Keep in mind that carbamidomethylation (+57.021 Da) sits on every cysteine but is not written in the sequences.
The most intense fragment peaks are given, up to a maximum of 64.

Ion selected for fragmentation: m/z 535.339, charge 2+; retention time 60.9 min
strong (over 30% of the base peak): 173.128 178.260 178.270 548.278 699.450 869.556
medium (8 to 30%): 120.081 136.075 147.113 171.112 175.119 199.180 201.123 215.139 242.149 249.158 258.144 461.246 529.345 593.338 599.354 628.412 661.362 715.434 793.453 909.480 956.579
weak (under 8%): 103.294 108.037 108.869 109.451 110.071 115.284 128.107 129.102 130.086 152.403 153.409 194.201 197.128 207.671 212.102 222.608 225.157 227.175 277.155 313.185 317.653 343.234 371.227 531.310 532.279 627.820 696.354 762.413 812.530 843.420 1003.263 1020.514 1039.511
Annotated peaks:
ion	m/z
y1 +R	175.119
y4 +LQL	529.345
y5 +V	628.412
y6 +A	699.450
y7 +L	812.530
y8 +G	869.556
b2 +TV	201.123
b3 +G	258.144
b4 +L	371.227
a2	173.128
a4	343.234
internal GLA	242.149
Likeliest peptide: TVGLAVLQLR
How sure: fairly high
Modified residues: none
Formula: C48H88N14O13
Calculated mass: 1068.6655 Da
Intensity explained: 42%
Bond coverage: 6 of 9
Precursor neutral mass: 1068.663 Da

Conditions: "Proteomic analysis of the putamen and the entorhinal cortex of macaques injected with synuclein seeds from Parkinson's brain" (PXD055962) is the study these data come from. Experimental condition: organism: Papio (baboon). Digestion enzyme: trypsin. Setup: Orbitrap Fusion Lumos, HCD.